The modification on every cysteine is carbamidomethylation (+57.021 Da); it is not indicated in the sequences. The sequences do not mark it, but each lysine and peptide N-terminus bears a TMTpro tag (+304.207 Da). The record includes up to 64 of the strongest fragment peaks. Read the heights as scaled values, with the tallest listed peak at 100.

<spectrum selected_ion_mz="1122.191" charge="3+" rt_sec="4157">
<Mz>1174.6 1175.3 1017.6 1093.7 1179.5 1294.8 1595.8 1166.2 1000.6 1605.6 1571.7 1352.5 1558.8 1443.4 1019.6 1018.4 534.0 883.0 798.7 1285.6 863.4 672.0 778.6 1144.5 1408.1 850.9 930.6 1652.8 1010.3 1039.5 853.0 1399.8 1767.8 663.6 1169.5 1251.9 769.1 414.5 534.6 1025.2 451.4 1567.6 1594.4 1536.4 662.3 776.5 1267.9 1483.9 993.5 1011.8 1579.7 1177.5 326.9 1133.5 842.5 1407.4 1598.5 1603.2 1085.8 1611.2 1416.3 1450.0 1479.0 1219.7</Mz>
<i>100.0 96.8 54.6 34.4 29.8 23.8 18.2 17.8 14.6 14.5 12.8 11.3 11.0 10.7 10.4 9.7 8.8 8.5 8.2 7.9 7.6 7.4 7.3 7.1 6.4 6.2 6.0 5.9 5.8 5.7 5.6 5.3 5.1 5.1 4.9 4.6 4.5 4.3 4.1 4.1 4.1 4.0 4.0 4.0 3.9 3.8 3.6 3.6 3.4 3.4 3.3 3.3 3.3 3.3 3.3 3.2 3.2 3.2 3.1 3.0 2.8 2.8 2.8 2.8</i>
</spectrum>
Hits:
- NDQDTWDYTNPNLSGQGDPGSNPNK + a sodium ion in place of a proton (+21.982 Da) (site open) (prob. 90%)
Source protein: Heterogeneous nuclear ribonucleoprotein L (Hnrnpl, Q8R081)
Taxon: Mus musculus
Measured neutral mass: 3363.551 Da
Assignments:
ion	m/z
b(18)(2+)	1174.6
y(7)	1017.6
y(18)(2+)	1093.7
b(7)	1179.5
y(21)(2+)	1294.8
y(7)-NH3	1000.6
y(22)(2+) or b(22)(2+)	1352.5
b(9)	1443.4
y(7)+i	1018.4
b(2)	534.0
y(13)(2+)	798.7
y(5)	863.4
y(1)	451.4
y(4)	776.5
y(13)-NH3	1579.7
y(23)(2+)	1416.3

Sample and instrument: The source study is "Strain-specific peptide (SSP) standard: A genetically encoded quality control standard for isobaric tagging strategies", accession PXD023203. The biological source of the sample is Mus musculus. Mouse liver proteins digested with trypsin, peptides labelled with TMTpro 16-plex, pooled 1:1 across channels, C18 SPE; Orbitrap Eclipse LC-MS with hrMS2, SPS-MS3 or RTS-MS3 acquisition, with or without FAIMS. Experimental condition: material: liver; mixed channels: liver from 8 mouse strains (129S1/SvImJ, A/J, C57BL/6J, CAST/EiJ, NOD/ShiLtJ, NZO/HlLtJ, PWK/PhJ, WSB/EiJ). Protease for the digest: trypsin. Precursors were fragmented using CID; instrument: Orbitrap Eclipse. MS2 resolution: low (0.5 m/z tolerance).